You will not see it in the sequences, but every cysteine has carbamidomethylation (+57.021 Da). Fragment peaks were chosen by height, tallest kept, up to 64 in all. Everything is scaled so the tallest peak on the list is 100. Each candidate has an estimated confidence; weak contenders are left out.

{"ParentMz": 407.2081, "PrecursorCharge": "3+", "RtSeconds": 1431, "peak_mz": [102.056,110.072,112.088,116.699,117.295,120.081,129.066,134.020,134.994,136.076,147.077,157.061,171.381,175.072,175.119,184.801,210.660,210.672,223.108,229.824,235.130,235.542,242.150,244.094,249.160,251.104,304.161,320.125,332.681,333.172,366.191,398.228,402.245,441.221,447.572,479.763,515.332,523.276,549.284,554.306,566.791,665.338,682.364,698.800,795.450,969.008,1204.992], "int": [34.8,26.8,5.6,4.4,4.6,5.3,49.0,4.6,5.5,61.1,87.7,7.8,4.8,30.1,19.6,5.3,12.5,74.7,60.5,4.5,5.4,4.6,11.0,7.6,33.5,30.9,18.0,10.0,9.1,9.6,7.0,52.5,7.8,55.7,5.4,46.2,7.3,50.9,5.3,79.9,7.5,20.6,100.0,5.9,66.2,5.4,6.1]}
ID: SSSYIQLHER
Probability correct: 50%
Also possible: SSSYLQLHER (50%)
I/L variants: identical fragment masses.
Observed mass: 1218.602 Da
Peak identities, assuming the first:
ion	m/z
immonium E	102.06
immonium H	110.07
immonium R-NH3	112.09
immonium Y	136.08
a2	147.08
b2-H2O	157.06
b2	175.07
y1	175.12
internal-SY-CO	223.11
internal-IQ	242.15
b3-H2O	244.09
internal-SY	251.10
y2	304.16
y5-H2O^2	332.68
y5-NH3^2	333.17
y6^2	398.23
y3	441.22
y7^2	479.76
y8^2	523.28
y4	554.31
y9^2	566.79
y5-NH3	665.34
y5	682.36
y6	795.45

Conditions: Taxon: Homo sapiens. Digestion protease: trypsin. Peptide fragmentation: HCD.